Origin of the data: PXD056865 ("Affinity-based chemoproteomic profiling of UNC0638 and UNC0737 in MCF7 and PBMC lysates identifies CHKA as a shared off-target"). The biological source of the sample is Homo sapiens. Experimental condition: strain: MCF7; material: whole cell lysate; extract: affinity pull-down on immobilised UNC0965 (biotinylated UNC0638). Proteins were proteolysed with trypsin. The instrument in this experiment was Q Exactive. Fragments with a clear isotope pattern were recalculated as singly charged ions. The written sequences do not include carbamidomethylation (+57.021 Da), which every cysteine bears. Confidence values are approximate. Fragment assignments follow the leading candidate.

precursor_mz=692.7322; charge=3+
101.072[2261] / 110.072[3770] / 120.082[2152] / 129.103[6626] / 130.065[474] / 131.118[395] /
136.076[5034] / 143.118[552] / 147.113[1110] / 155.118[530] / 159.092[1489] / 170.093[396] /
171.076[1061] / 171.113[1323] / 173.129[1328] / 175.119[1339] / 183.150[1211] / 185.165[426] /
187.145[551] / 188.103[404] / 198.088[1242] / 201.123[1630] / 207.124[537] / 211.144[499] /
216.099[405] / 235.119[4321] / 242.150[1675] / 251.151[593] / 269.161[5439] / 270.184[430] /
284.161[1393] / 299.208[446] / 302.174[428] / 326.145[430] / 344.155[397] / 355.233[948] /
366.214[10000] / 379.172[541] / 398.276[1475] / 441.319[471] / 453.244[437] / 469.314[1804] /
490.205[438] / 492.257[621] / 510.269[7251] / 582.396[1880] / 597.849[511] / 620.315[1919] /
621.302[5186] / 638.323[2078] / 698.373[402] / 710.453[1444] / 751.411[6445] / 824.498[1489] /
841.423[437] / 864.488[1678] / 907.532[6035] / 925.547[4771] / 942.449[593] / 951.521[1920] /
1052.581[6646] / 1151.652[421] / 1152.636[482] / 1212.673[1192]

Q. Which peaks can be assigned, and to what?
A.
y2 +HL 269.161
y3 +P 366.214
y4 +S 453.244
y5 +G 510.269
y6 +Q 638.323
y7 +L 751.411
y8 +L 864.488
y9 +S 951.521
y10 +T 1052.581
y11 +V 1151.652
b3 +KVA 299.208
b4 +V 398.276
b5 +A 469.314
b6 +L 582.396
b7 +Q 710.453
b8 +N 824.498
b9 +T 925.547
b12 +VTS 1212.673
y2-18 251.151
y5-18 492.257
y6-18 620.315
y6-17 621.302
b2-17 211.144
b9-18 907.532
b12-18(2+) 597.849
a5 441.319
internal-VA-28 143.118
internal-VA 171.113
internal-TV-28 173.129
internal-NT-28 188.103
internal-NT-18 198.088
internal-TV 201.123
internal-PH-28 207.124
internal-NT 216.099
internal-PH 235.119
internal-LQ 242.150
internal-VAV 270.184
internal-TVT-18 284.161
internal-TVT 302.174
internal-QNT-18 326.145
internal-QNT 344.155
internal-LLQ 355.233
internal-GSPH 379.172
imm. Q 101.072
imm. H 110.072

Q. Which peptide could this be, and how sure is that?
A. KVAVALQNTVTSLLQGSPHL
Confidence: 99%

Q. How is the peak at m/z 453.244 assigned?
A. The signal at m/z 453.244 is annotated y4: the last 4 residues (SPHL), charge 1+.

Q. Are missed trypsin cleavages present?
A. 1 skipped, after K1.